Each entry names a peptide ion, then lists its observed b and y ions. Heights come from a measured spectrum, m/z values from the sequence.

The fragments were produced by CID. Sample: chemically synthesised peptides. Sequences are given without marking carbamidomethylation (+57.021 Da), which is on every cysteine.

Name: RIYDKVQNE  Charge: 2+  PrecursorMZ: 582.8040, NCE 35
262.103	20 [y(2)]
270.192	7 [b(2)]
274.645	4 [b(4)++]
309.166	7 [y(5)++]
338.692	4 [b(5)++]
366.680	2 [y(6)++]
388.227	7 [b(6)++]
390.162	20 [y(3)]
433.256	15 [b(3)]
452.256	13 [b(7)++]
489.230	7 [y(4)]
504.753	7 [y(8)++]
509.277	22 [b(8)++]
548.283	100 [b(4)]
617.325	37 [y(5)]
676.378	22 [b(5)]
732.352	4 [y(6)]
775.446	43 [b(6)]
895.416	4 [y(7)]
903.505	37 [b(7)]
1008.500	4 [y(8)]

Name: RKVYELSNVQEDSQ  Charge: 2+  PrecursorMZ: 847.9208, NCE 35
285.203	2 [b(2)]
349.135	2 [y(3)]
384.272	5 [b(3)]
478.178	4 [y(4)]
545.306	2 [b(9)++]
547.335	6 [b(4)]
606.237	14 [y(5)]
609.336	7 [b(10)++]
673.857	15 [b(11)++]
676.378	21 [b(5)]
705.305	6 [y(6)]
731.370	100 [b(12)++]
774.886	37 [b(13)++]
789.462	28 [b(6)]
819.348	3 [y(7)]
876.494	9 [b(7)]
906.380	8 [y(8)]
990.537	15 [b(8)]
1019.464	8 [y(9)]
1089.605	46 [b(9)]
1148.507	3 [y(10)]
1217.664	24 [b(10)]
1311.570	3 [y(11)]
1346.706	9 [b(11)]
1461.733	6 [b(12)]
1548.765	2 [b(13)]

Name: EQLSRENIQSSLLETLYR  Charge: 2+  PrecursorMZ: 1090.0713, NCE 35
338.182	1 [y(2)]
451.266	2 [y(3)]
552.314	19 [y(4)]
614.326	3 [b(5)]
681.357	4 [y(5)]
743.368	5 [b(6)]
794.441	5 [y(6)]
814.418	1 [b(14)++]
857.411	3 [b(7)]
861.463	2 [y(14)++]
864.942	1 [b(15)++]
904.979	4 [y(15)++]
907.525	5 [y(7)]
961.521	5 [y(16)++]
970.495	4 [b(8)]
994.557	5 [y(8)]
1025.550	45 [y(17)++]
1081.589	100 [y(9)]
1098.554	3 [b(9)]
1185.586	2 [b(10)]
1209.647	9 [y(10)]
1272.618	3 [b(11)]
1322.731	6 [y(11)]
1385.702	4 [b(12)]
1436.774	10 [y(12)]
1498.786	4 [b(13)]
1565.817	6 [y(13)]
1627.829	11 [b(14)]
1728.876	1 [b(15)]
1841.960	2 [b(16)]

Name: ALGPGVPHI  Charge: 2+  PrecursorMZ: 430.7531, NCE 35
132.102	3 [y(1)]
185.128	26 [b(2)]
233.145	4 [y(4)++]
242.150	11 [b(3)]
310.182	26 [y(6)++]
339.203	100 [b(4)]
365.206	4 [b(8)++]
366.214	29 [y(3)]
395.235	5 [y(8)++]
396.224	3 [b(5)]
465.282	2 [y(4)]
495.293	21 [b(6)]
522.303	5 [y(5)]
619.356	21 [y(6)]
676.378	88 [y(7)]
729.404	10 [b(8)]

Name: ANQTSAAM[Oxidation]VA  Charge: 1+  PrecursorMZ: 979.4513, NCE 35
415.194	1 [b(4)]
478.233	1 [y(5)]
565.265	6 [y(6)]
573.263	4 [b(6)]
644.300	9 [b(7)]
666.313	8 [y(7)]
791.335	20 [b(8)]
794.371	9 [y(8)]
890.404	100 [b(9)]
908.414	1 [y(9)]

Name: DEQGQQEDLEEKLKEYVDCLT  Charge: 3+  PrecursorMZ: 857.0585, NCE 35
245.077	1 [b(2)]
373.135	5 [b(3)]
393.180	2 [y(3)]
430.157	3 [b(4)]
508.207	7 [y(4)]
558.215	5 [b(5)]
607.276	3 [y(5)]
634.831	2 [y(10)++]
686.274	4 [b(6)]
699.353	3 [y(11)++]
715.307	2 [b(12)++]
763.874	21 [y(12)++]
770.339	25 [y(6)]
771.850	11 [b(13)++]
815.317	5 [b(7)]
820.416	4 [y(13)++]
835.897	4 [b(14)++]
877.930	2 [y(14)++]
899.382	2 [y(7)]
900.418	13 [b(15)++]
930.344	5 [b(8)]
942.451	9 [y(15)++]
981.950	16 [b(16)++]
1006.480	16 [y(16)++]
1027.476	3 [y(8)]
1031.484	78 [b(17)++]
1043.428	4 [b(9)]
1070.509	7 [y(17)++]
1088.998	41 [b(18)++]
1099.020	65 [y(18)++]
1163.049	16 [y(19)++]
1169.013	100 [b(19)++]
1172.470	5 [b(10)]
1225.555	53 [b(20)++]
1227.571	9 [y(20)++]
1301.513	3 [b(11)]
1542.692	2 [b(13)]

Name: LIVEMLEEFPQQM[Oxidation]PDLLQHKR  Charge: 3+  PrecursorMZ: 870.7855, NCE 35
326.244	3 [b(3)]
397.753	3 [y(6)++]
440.273	2 [y(3)]
455.286	5 [b(4)]
503.793	10 [y(8)++]
568.331	5 [y(4)]
577.311	7 [y(9)++]
586.327	10 [b(5)]
641.340	3 [y(10)++]
681.415	3 [y(5)]
699.411	9 [b(6)]
705.370	2 [y(11)++]
753.896	90 [y(12)++]
794.500	4 [y(6)]
827.430	68 [y(13)++]
828.454	24 [b(7)]
891.951	20 [y(14)++]
956.473	72 [y(15)++]
957.496	30 [b(8)]
1006.579	2 [y(8)]
1013.015	68 [y(16)++]
1078.535	42 [y(17)++]
1104.565	14 [b(9)]
1143.056	59 [y(18)++]
1154.571	1 [b(19)++]
1192.590	100 [y(19)++]
1249.133	3 [y(20)++]
1604.770	2 [b(13)]
1816.850	1 [b(15)]

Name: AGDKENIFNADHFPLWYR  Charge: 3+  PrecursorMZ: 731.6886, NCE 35
244.093	6 [b(3)]
319.176	1 [y(4)++]
338.182	11 [y(2)]
364.682	1 [b(7)++]
367.703	3 [y(5)++]
372.188	6 [b(4)]
438.217	3 [b(8)++]
441.237	7 [y(6)++]
495.238	3 [b(9)++]
501.230	15 [b(5)]
509.767	36 [y(7)++]
524.262	15 [y(3)]
530.757	5 [b(10)++]
567.280	11 [y(8)++]
588.270	4 [b(11)++]
602.799	9 [y(9)++]
615.273	11 [b(6)]
637.346	10 [y(4)]
656.799	45 [b(12)++]
659.820	13 [y(10)++]
733.354	2 [y(11)++]
734.398	77 [y(5)]
778.860	3 [b(14)++]
789.896	19 [y(12)++]
835.402	9 [b(15)++]
846.918	67 [y(13)++]
875.426	15 [b(8)]
881.467	81 [y(6)]
911.439	100 [y(14)++]
928.442	13 [b(16)++]
975.487	17 [y(15)++]
989.469	8 [b(9)]
1009.973	4 [b(17)++]
1018.526	25 [y(7)]
1033.000	5 [y(16)++]
1060.506	8 [b(10)]
1061.511	8 [y(17)++]
1133.553	13 [y(8)]
1175.533	36 [b(11)]
1204.590	6 [y(9)]
1312.592	4 [b(12)]
1318.633	4 [y(10)]
1459.660	1 [b(13)]
1465.701	1 [y(11)]

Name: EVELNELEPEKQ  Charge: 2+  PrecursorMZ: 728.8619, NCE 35
275.171	5 [y(2)]
358.161	3 [b(3)]
471.245	1 [b(4)]
501.267	100 [y(4)]
550.285	2 [y(9)++]
585.288	2 [b(5)]
614.806	8 [y(10)++]
630.309	17 [y(5)]
655.827	1 [b(11)++]
714.330	3 [b(6)]
743.393	7 [y(6)]
827.415	8 [b(7)]
872.436	6 [y(7)]
956.457	40 [b(8)]
986.479	13 [y(8)]
1099.563	6 [y(9)]
1182.552	5 [b(10)]
1228.606	5 [y(10)]
1310.647	10 [b(11)]

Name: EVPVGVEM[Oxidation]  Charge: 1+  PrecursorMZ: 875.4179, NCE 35
295.096	2 [y(2)]
451.186	6 [y(4)]
482.261	9 [b(5)]
581.329	10 [b(6)]
647.307	100 [y(6)]
710.372	11 [b(7)]